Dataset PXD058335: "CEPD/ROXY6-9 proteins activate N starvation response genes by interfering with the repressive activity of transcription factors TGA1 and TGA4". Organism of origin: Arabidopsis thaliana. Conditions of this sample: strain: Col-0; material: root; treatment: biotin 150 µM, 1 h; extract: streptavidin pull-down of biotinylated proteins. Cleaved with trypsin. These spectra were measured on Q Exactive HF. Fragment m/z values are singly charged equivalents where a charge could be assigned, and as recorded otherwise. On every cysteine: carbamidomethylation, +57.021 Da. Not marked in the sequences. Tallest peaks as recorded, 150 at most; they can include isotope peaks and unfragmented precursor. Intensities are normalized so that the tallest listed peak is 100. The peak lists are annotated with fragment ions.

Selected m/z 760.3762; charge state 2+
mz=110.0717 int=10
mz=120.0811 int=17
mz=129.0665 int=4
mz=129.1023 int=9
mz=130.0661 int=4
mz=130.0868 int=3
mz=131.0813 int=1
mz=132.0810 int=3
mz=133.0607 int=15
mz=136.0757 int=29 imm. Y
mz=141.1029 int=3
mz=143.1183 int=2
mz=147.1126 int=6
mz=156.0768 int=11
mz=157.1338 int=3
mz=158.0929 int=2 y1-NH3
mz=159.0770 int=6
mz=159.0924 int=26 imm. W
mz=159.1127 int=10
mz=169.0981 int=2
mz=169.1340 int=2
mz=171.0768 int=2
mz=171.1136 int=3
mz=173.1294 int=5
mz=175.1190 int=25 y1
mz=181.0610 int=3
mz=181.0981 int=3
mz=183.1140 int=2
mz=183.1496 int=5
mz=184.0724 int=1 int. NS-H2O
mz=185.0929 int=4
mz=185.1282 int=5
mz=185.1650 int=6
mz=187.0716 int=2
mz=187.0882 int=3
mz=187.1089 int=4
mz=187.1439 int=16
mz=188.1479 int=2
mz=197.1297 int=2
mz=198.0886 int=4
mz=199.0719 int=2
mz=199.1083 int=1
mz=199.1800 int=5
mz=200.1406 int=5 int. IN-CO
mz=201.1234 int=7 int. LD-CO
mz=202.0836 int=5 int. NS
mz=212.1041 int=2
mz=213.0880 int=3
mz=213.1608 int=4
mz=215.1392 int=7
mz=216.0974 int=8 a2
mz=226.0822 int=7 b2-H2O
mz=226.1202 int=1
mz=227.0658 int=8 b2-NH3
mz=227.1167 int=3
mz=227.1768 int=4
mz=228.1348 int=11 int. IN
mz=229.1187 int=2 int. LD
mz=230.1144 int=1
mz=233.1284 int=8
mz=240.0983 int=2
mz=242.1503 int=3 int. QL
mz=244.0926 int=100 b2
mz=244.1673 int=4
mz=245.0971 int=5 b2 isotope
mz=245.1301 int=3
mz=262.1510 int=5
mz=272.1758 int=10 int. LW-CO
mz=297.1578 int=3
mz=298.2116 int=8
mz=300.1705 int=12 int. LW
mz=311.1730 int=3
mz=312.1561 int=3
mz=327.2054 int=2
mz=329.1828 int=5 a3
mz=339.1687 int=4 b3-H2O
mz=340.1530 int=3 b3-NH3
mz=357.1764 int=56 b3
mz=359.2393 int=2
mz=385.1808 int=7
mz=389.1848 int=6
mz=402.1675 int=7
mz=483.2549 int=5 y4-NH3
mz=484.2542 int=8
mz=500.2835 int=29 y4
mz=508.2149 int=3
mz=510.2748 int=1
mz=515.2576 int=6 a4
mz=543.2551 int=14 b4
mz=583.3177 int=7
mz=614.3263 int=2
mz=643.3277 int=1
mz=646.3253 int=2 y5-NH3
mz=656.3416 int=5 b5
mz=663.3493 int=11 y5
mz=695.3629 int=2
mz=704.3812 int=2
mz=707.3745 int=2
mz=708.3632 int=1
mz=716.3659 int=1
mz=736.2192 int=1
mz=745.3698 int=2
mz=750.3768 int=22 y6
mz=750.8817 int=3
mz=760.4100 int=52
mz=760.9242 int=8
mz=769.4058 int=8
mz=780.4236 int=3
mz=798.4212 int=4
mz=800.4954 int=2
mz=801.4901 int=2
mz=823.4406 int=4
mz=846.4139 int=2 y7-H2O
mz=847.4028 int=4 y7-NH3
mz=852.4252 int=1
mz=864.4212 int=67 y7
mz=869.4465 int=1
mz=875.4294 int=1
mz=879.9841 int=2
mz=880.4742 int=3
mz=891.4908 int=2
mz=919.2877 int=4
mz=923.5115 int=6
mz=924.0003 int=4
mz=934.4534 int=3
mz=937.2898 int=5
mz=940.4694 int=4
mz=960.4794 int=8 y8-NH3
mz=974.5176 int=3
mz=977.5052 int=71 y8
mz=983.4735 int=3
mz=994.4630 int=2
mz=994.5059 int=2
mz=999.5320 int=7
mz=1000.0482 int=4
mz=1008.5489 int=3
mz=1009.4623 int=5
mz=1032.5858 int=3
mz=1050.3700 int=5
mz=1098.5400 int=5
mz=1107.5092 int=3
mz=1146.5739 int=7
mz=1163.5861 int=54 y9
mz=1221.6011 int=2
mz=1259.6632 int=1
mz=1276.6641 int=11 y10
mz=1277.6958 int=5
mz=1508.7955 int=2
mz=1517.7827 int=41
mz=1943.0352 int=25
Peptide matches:
- DQLWINSYPLDR (99%)
Modifications: none
Formula: C69H102N18O21
Calculated mass: 1518.7467 Da
Precursor error: -5.8 ppm
Matched intensity: 53%
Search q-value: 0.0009